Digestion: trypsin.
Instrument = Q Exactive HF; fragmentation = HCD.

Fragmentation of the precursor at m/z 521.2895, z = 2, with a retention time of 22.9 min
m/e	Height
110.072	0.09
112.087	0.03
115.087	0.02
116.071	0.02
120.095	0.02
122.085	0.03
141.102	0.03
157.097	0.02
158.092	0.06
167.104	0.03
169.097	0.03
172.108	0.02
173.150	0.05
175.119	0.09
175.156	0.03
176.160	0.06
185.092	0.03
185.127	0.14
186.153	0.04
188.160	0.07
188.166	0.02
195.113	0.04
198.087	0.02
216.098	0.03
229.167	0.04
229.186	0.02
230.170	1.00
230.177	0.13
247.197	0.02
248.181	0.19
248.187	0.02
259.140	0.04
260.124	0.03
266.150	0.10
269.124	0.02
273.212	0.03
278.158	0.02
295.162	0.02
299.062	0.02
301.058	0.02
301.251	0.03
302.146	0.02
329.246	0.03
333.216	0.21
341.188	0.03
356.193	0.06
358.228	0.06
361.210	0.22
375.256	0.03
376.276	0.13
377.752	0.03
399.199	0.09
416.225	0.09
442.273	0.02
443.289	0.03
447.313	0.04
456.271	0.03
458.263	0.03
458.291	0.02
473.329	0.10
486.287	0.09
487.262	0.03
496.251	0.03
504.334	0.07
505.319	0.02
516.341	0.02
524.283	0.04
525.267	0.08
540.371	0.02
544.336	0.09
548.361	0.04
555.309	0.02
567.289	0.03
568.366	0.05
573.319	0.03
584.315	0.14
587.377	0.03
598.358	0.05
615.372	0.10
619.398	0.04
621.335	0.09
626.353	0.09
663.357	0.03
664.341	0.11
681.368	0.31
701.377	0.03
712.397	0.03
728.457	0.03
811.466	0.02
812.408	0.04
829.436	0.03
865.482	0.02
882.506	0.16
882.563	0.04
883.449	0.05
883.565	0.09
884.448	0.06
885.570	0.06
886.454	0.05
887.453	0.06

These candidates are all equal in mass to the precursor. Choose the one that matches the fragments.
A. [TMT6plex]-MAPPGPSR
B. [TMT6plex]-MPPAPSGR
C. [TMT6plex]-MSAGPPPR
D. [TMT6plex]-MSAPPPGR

Candidate B.

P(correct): 0.98
Annotation: 112.087 is R-NH3 immonium, 158.092 is y1-NH3, 175.119 is y1, 230.170 is tag ion, 266.150 is internal-PPA, 302.146 is y3-NH3, 333.216 is a1, 341.188 is y7++, 361.210 is b1, 399.199 is y4-NH3, 416.225 is y4, 458.263 is b2, 487.262 is y5, 567.289 is y6-NH3, 584.315 is y6, 598.358 is a4, 626.353 is b4, 663.357 is y7-H2O, 664.341 is y7-NH3, 681.368 is y7